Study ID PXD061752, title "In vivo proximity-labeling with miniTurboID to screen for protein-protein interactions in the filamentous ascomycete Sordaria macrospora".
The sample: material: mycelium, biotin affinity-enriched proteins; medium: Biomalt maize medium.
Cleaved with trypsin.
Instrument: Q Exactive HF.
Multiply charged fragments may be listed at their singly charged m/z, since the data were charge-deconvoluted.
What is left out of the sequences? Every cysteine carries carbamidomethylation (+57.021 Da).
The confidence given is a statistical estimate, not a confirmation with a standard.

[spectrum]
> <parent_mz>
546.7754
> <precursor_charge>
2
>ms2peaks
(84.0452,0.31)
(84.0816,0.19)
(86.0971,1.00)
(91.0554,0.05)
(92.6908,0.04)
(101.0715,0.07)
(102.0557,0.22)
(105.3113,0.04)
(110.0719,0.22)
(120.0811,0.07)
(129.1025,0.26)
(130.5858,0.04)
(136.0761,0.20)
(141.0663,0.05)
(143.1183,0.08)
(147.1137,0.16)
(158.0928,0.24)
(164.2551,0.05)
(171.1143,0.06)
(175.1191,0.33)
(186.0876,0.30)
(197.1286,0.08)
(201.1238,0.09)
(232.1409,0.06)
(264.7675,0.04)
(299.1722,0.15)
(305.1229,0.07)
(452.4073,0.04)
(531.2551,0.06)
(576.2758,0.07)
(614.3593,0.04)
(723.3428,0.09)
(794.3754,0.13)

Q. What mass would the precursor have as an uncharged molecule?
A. Subtract 1.00728 from the m/z and multiply the result by 2: 1091.536 Da.

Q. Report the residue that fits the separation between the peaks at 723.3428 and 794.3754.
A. Here the gap is 71.0326, a match for alanine (A) with its residue mass of 71.0371.

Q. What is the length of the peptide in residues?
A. Length: 10 residues.

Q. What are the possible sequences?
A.
1. NAIAFGTQDR - 99%

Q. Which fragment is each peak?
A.
84.0452: imm Q-NH3
86.0971: imm L/I
101.0715: imm Q
120.0811: imm F
158.0928: a2
175.1191: y1
186.0876: b2
299.1722: b3
576.2758: y5
723.3428: y6
794.3754: y7

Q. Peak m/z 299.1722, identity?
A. The ion b3 gives the peak at m/z 299.1722; it corresponds to the first 3 residues (NAI), charge 1+.

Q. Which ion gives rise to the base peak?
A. The peak at m/z 86.0971 comes from imm L/I, that is, the immonium ion of leucine or isoleucine.

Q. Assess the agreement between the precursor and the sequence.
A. Computed m/z 546.7753, giving +0.3 ppm error.